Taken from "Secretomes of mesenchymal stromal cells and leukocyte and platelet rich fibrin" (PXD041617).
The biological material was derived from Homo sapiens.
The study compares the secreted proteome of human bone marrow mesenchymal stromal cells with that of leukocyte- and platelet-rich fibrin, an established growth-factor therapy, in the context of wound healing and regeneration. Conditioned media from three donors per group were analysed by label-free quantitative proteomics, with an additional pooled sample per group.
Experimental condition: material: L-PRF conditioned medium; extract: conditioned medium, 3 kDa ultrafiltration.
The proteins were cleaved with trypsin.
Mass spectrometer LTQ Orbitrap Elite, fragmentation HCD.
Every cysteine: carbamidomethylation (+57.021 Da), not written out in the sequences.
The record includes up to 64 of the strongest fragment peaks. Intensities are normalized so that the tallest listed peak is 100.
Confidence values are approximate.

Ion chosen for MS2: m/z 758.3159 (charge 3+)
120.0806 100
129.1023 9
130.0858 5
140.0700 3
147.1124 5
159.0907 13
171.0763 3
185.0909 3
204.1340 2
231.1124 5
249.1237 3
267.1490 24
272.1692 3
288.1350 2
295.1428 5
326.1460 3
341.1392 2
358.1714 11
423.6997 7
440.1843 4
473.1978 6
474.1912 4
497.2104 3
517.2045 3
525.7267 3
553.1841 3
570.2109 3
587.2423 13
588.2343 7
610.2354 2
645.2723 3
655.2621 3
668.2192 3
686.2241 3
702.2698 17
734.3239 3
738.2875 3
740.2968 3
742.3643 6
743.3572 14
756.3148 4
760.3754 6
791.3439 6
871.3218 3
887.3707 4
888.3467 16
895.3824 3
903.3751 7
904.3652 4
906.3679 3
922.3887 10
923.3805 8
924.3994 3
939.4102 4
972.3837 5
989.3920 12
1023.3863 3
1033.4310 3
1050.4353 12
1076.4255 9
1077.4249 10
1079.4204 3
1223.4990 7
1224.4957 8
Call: FFTSHNGMQFSTWDNDND(-h2o)K
P(correct): 85%
Formula: C100H133N27O33S
Monoisotopic mass: 2271.9280 Da
Mass error: -0.9 ppm
Share of listed intensity explained: 71%
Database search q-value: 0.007
From protein: Fibrinogen gamma chain (FGG, P02679)
Species: Homo sapiens
Fragment assignments:
y1: 147.1124
y3: 358.1714
y4: 473.1978
y5: 587.2423
y6: 702.2698
y7: 888.3467
y8: 989.3920
y9: 1076.4255
y10: 1223.4990
b2: 295.1428
b6: 734.3239
b7: 791.3439
b8: 922.3887
b9: 1050.4353
b9^2: 525.7267
y1-H2O: 129.1023
y1-NH3: 130.0858
y3-NH3^2: 171.0763
y5-NH3: 570.2109
y7-NH3: 871.3218
b8-H2O: 904.3652
a2: 267.1490
internal-FT-H2O: 231.1124
internal-FT: 249.1237
internal-TW: 288.1350
internal-TSH: 326.1460
internal-TSHN: 440.1843
internal-TWDN: 517.2045
imm(F): 120.0806
imm(W): 159.0907
y9 iso1: 1077.4249
y10 iso1: 1224.4957